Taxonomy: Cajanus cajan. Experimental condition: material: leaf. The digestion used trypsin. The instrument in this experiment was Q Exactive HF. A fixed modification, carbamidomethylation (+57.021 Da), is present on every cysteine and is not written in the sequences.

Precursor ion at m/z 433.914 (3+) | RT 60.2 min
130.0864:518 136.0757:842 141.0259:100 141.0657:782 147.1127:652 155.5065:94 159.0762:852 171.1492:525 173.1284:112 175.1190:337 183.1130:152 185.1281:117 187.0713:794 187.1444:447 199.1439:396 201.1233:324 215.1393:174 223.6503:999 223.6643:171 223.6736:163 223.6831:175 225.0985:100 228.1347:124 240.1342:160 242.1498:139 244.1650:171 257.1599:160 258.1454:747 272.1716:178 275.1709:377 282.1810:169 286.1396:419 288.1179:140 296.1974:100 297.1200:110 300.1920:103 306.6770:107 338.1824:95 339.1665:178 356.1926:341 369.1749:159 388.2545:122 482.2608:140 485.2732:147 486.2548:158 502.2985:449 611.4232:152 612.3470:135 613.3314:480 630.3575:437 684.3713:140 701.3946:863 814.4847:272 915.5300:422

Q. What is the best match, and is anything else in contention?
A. GEVVTLAQNLQK 0.99

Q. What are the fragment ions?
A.
y(1) 147.1127
y(2) 275.1709
y(3) 388.2545
y(4) 502.2985
y(5) 630.3575
y(6) 701.3946
y(7) 814.4847
y(8) 915.5300
b(2) 187.0713
b(3) 286.1396
b(5) 486.2548
y(1)-NH3 130.0864
y(2)-H2O 257.1599
y(4)-NH3 485.2732
y(5)-NH3 613.3314
y(6)-NH3 684.3713
a(2) 159.0762
a(3) 258.1454
int VV-CO 171.1492
int VT-CO 173.1284
int VT-H2O 183.1130
int LA 185.1281
int TL-CO 187.1444
int VV 199.1439
int VT 201.1233
int TL 215.1393
int NL 228.1347
int LQ 242.1498
int VVT-H2O 282.1810
int VVT 300.1920
int QNL 356.1926

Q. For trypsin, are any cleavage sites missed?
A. No site was missed.

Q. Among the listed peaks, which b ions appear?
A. b2, b3 and b5.